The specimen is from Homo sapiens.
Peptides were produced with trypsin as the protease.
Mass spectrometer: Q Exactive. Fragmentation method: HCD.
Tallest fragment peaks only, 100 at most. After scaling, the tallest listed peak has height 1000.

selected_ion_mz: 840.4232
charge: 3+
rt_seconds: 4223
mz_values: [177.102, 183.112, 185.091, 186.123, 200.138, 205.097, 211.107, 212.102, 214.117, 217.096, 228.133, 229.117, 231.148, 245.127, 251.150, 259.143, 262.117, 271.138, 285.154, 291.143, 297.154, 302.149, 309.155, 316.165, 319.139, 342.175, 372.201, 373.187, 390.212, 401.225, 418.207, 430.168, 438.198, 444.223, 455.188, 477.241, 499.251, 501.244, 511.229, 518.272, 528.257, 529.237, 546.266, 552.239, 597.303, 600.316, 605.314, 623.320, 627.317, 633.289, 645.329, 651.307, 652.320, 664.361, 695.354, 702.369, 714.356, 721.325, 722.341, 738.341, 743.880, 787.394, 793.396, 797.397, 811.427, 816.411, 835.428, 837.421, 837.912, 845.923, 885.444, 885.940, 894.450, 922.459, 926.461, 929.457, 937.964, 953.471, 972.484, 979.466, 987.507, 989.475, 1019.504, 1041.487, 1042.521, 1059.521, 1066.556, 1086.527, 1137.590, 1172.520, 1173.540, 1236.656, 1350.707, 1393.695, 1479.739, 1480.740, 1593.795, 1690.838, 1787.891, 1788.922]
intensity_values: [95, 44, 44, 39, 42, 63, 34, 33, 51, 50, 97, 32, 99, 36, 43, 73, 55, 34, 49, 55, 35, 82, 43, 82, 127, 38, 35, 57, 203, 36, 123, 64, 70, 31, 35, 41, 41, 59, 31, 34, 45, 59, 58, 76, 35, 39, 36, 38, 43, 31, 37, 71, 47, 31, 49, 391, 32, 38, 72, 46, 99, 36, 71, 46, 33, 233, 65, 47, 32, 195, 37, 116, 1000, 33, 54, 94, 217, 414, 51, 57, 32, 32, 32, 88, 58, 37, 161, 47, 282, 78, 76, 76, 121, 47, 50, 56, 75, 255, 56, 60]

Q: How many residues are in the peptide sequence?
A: A total of 23 residues.

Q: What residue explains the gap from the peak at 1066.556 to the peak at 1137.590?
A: Measured gap 71.034 versus residue mass 71.037: a match to alanine (A).

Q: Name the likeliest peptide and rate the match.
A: GFGGVQVSPPNENVAIHNPFRPW (prob. 0.99)

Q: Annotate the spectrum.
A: y2+ +PW 302.15 | y4+ +FR 605.31 | y5+ +P 702.37 | y6+ +N 816.41 | y7+ +H 953.47 | y7++ 477.24 | y8+ +I 1066.56 | y9+ +A 1137.59 | y10+ +V 1236.66 | y11+ +N 1350.71 | y12+ +E 1479.74 | y13+ +N 1593.80 | y13++ 797.40 | y14+ +P 1690.84 | y14++ 845.92 | y15+ +P 1787.89 | y15++ 894.45 | y16++ +S 937.96 | y17++ +V 987.51 | b2+ +GF 205.10 | b3+ +G 262.12 | b4+ +G 319.14 | b5+ +V 418.21 | b6+ +Q 546.27 | b7+ +V 645.33 | b10+ +SPP 926.46 | y15-H2O++ 885.44 | y15-NH3++ 885.94 | y16-NH3++ 929.46 | y18-H2O++ 1042.52 | b6-H2O+ 528.26 | b6-NH3+ 529.24 | b7-H2O+ 627.32 | b8-H2O+ 714.36 | a2+ 177.10 | a4+ 291.14 | a5+ 390.21 | a6+ 518.27 | int SP 185.09 | int NV-CO 186.12 | int VQ-CO 200.14 | int PN 212.10 | int NV 214.12 | int VQ 228.13 | int PF 245.13 | int IH 251.15 | int GVQ 285.15 | int PPN 309.16 | int GGVQ 342.18 | int PFR 401.23 | int PPNE 438.20 | int PNEN 455.19 | int PPNEN 552.24 | int PPNENV 651.31 | y12+ 13C 1480.74

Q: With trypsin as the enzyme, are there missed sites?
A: No.

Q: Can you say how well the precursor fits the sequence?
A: Error in ppm: -1.1 (calculated m/z 840.4241).